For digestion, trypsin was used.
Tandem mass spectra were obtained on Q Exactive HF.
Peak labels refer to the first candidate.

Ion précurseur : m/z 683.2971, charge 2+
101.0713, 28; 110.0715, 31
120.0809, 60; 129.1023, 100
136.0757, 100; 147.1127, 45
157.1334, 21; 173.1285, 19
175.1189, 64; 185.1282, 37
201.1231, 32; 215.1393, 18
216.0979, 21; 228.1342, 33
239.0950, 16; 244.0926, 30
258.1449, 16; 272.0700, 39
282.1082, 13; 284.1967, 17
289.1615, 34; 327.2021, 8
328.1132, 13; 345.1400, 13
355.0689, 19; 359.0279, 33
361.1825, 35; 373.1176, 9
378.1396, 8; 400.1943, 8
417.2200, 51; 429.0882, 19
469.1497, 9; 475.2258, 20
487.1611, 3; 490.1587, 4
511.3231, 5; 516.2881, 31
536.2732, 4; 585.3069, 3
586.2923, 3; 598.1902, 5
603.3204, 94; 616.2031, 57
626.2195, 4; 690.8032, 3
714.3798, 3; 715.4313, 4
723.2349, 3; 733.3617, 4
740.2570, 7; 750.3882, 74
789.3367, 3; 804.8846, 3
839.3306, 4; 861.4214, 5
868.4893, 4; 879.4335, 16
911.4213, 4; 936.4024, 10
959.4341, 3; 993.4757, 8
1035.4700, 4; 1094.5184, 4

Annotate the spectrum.
175.12: y1 +R | 289.16: y2 +N | 417.22: y3 +Q | 516.29: y4 +V | 603.32: y5 +S | 750.39: y6 +F | 879.43: y7 +E | 993.48: y8 +N | 1094.52: y9 +T | 272.07: b2 +[Gln->pyro-Glu]-QC[Carbamidomethyl] | 373.12: b3 +T | 487.16: b4 +N | 616.20: b5 +E | 400.19: y3-NH3 | 585.31: y5-H2O | 586.29: y5-NH3 | 733.36: y6-NH3 | 861.42: y7-H2O | 469.15: b4-H2O | 598.19: b5-H2O | 216.10: int TN | 228.13: int VQ | 244.09: int NE | 345.14: int TNE | 101.07: immonium Q | 120.08: immonium F

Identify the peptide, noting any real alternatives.
[Gln->pyro-Glu]-QC[Carbamidomethyl]TNEFSVQNR
Match probability: 99%
Other possibilities: none in contention

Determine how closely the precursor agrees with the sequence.
Against the calculated m/z of 683.2962, the error is +1.3 ppm.